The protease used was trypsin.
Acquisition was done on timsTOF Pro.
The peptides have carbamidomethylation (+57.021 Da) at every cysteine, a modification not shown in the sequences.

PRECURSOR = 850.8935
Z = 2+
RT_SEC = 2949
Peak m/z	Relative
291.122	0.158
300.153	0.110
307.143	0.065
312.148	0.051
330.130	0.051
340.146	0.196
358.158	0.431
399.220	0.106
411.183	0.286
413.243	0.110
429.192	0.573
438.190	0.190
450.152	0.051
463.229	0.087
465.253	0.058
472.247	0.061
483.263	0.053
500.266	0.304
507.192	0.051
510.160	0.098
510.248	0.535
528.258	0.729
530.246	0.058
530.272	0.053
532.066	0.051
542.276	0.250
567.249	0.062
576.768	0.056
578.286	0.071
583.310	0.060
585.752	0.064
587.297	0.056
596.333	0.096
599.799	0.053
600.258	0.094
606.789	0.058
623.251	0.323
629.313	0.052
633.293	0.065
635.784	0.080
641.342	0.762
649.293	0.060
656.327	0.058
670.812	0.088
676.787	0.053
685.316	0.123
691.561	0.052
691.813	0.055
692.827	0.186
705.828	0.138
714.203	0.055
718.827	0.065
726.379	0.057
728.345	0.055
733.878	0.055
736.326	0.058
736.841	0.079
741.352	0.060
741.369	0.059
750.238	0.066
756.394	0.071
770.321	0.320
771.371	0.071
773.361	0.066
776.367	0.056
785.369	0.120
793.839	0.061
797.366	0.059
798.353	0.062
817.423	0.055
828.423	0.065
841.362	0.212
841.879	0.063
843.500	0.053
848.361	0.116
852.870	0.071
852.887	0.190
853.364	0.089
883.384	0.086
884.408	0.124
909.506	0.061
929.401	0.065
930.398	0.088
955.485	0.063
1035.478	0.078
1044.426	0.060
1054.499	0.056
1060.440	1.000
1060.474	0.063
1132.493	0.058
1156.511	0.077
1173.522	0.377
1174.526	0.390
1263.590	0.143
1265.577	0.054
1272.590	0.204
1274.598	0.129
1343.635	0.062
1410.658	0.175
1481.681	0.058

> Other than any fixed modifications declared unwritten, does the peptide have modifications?
Negative.

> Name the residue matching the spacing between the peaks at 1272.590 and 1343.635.
The peaks are 71.045 apart, matching alanine (A) with residue mass 71.037.

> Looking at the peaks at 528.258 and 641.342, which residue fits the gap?
The residue mass of leucine or isoleucine (L/I) is 113.084, which matches the gap of 113.084.

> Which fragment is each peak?
291.122	y3
300.153	internal VEA
340.146	b3-H2O
358.158	b3
399.220	internal VEAV
411.183	b4-H2O
429.192	b4
438.190	y4
500.266	a5
510.248	b5-H2O
528.258	b5
623.251	internal PDHCI
641.342	b6
705.828	b12(2+)
736.841	y13(2+)
741.352	b13(2+)
770.321	internal PDHCIF
841.879	precursor-H2O(2+)
848.361	y7
1060.440	y9
1132.493	b10-H2O
1156.511	y10-NH3
1173.522	y10
1174.526	y10+i
1263.590	b11
1272.590	y11
1343.635	y12
1410.658	b12
1481.681	b13

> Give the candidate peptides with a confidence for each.
EVEAVIPDHCIFASN (prob. 99%)

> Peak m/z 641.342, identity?
Ion b6 is the peak at m/z 641.342: the first 6 residues (EVEAVI), charge 1+.